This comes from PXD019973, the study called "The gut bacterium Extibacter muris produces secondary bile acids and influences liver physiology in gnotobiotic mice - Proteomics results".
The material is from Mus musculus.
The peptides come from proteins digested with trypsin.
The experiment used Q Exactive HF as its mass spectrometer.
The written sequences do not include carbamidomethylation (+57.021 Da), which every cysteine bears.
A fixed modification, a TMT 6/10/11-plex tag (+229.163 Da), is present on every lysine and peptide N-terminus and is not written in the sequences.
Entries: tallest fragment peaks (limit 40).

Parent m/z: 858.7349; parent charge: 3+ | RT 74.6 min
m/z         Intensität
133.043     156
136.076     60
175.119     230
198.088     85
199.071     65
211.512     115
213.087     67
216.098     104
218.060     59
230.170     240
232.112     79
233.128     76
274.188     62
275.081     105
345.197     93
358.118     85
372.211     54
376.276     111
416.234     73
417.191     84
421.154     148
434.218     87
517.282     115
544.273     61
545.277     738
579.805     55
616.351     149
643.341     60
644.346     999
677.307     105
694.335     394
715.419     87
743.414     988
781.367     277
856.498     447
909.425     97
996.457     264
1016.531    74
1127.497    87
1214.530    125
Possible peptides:
#1 DAEVVLCGGTESMSQSPYCVR [firm, 99%]
Mods: only the fixed ones
Elemental formula: C103[13C]4H173N28[15N]O38S3
Monoisotopic mass: 2573.1763 Da
Precursor mass error: +2.6 ppm
Bonds covered: 16 of 20
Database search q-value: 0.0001
Taxon: Mus musculus
Measured neutral mass: 2573.183 Da
Stretches of unproven order: G8-E11, P17-Y18
Assignments:
133.043	Imm-C(cam)
136.076	Imm-Y
175.119	y1
198.088	SQ-H2O internal
216.098	SQ internal
218.060	CG internal
230.170	intact tag
274.188	y2
275.081	CGG internal
345.197	b1
416.234	b2
417.191	y3-NH3
421.154	PYC internal
434.218	y3
517.282	a3
545.277	b3
616.351	a4
644.346	b4
677.307	y5-NH3
694.335	y5
715.419	a5
743.414	b5
781.367	y6
856.498	b6
909.425	y7
996.457	y8
1016.531	b7
1127.497	y9
1214.530	y10